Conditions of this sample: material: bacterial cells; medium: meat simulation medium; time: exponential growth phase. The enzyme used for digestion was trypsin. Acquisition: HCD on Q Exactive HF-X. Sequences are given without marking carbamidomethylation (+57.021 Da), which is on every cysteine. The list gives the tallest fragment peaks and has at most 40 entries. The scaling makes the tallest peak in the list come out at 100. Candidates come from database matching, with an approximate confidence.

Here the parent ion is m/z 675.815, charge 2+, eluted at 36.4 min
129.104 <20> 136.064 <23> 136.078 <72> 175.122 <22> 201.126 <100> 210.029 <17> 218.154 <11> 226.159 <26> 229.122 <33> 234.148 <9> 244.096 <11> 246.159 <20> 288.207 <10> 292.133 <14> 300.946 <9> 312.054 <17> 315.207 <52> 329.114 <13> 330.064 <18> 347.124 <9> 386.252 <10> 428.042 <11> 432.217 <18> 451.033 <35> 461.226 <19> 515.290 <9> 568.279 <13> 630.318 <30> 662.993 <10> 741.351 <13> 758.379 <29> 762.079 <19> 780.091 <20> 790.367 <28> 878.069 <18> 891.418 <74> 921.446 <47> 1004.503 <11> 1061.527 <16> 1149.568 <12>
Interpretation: S(fo)SSGLTDEEIER 10%; else SS(fo)SGLTDEEIER 10%; else SSS(fo)GLTDEEIER 10%; else (fo)-SSSGLTDEEIER 5%
These differ only in where the modification sits.
Measured neutral mass: 1349.615 Da
Assigned peaks, assuming the first:
m/z 175.122: y(1) +R
m/z 790.367: y(6)
m/z 891.418: y(7) +T
m/z 1004.503: y(8) +L
m/z 1061.527: y(9) +G
m/z 347.124: b(4)
m/z 329.114: b(4)-H2O